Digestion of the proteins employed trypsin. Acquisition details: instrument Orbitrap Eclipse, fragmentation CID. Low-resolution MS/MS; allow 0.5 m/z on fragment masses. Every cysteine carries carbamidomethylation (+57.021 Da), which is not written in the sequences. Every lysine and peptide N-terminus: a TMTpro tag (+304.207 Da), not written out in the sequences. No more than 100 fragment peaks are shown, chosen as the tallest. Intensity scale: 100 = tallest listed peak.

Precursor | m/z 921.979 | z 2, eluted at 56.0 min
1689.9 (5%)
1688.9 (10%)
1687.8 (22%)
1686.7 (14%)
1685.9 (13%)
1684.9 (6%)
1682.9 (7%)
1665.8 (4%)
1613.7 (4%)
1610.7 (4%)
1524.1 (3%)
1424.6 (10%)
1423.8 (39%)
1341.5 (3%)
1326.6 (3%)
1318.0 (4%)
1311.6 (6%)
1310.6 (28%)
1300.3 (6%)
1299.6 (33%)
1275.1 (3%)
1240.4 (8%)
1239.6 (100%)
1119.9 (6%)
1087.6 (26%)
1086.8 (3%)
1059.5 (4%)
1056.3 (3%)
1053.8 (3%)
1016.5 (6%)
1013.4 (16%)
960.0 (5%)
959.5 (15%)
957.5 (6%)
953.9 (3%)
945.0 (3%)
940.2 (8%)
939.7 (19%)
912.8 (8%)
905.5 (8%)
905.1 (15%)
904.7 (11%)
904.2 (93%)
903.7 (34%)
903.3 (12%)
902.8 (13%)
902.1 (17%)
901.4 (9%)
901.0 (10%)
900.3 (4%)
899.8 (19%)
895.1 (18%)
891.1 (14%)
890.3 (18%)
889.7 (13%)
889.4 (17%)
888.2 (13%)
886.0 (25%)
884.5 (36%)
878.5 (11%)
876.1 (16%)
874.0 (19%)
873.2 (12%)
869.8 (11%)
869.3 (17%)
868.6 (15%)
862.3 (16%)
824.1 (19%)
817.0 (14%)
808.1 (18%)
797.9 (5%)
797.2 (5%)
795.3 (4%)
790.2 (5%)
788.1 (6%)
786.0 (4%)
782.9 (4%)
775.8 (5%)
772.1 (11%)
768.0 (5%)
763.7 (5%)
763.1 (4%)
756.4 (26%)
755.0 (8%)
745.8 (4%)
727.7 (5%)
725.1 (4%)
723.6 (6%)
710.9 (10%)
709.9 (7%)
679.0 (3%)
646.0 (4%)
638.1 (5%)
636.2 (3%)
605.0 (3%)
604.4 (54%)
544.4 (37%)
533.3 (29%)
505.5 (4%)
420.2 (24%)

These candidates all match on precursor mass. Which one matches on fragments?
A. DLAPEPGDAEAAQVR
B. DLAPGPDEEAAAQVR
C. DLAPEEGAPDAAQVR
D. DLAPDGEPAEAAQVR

DLAPEEGAPDAAQVR, labeled C. The number of matched b and y ions is 9 for A, 9 for B, 14 for C and 9 for D.

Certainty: 0.99
Peak identities: 420.2 (b1), 505.5 (a2), 533.3 (b2), 544.4 (y5), 604.4 (b3), 756.4 (y7), 884.5 (y9), 959.5 (b6), 1013.4 (y10), 1016.5 (b7), 1087.6 (b8), 1239.6 (y12), 1240.4 (y12 13C), 1299.6 (b10), 1310.6 (y13), 1311.6 (y13 13C), 1423.8 (y14), 1424.6 (y14 13C)